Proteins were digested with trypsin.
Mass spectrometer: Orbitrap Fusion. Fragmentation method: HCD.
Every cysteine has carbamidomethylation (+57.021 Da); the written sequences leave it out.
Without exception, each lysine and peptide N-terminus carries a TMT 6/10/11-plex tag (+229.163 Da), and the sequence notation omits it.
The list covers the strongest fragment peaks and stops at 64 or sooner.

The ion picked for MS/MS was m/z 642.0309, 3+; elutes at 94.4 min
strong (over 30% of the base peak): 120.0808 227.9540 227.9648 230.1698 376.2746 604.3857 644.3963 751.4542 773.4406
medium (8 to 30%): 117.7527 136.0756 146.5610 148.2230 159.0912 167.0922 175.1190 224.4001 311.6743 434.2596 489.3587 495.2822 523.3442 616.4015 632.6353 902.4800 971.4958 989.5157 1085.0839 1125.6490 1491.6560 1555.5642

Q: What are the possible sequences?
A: FGPIEESLAFDLK (0.99)

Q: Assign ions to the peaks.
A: 120.0808 (immonium F), 230.1698 (whole tag), 376.2746 (y1), 434.2596 (b2), 489.3587 (y2), 604.3857 (y3), 616.4015 (a4), 644.3963 (b4), 751.4542 (y4), 773.4406 (b5), 902.4800 (b6), 971.4958 (b7-H2O), 989.5157 (b7)

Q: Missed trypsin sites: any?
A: No, none.

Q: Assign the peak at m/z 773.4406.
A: The peak at m/z 773.4406 is b5: the first 5 residues (FGPIE), charge 1+.

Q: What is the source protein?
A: FI04003p (CG1371-RA, B9EQR0), residues 792 to 804; number of other genes with the same peptide: 2.